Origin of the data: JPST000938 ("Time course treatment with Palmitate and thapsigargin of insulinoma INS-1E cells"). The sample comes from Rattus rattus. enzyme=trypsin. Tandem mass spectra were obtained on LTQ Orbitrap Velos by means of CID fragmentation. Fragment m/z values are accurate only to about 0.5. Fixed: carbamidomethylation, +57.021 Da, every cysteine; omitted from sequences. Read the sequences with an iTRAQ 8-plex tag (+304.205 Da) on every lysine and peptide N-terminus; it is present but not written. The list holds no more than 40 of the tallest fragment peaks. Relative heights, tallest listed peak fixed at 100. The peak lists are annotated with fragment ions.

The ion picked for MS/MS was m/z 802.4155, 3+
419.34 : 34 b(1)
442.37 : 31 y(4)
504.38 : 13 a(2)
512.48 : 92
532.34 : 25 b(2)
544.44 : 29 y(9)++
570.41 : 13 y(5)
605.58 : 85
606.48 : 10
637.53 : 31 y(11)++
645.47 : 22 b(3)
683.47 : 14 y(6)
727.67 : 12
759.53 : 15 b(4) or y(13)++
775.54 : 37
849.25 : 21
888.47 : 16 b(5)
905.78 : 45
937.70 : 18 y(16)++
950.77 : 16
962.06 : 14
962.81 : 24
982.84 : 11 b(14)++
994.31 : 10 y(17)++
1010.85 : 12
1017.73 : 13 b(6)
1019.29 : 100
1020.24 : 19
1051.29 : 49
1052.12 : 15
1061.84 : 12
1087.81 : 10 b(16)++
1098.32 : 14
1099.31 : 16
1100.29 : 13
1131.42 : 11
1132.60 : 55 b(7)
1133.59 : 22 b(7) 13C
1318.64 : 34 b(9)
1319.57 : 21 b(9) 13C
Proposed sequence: NIINEEDADTM(ox)RLQPIGR (99%)
Chemical formula: C93[13C]7H169N30[15N]O35S
Calculated mass: 2404.2323 Da
Explained intensity: 42%
Bonds covered: 11 of 17
Measured neutral mass: 2404.225 Da
Residues the ladder does not order: N4-E5, A8-D9, T10-R12, P15-I16, G17-R18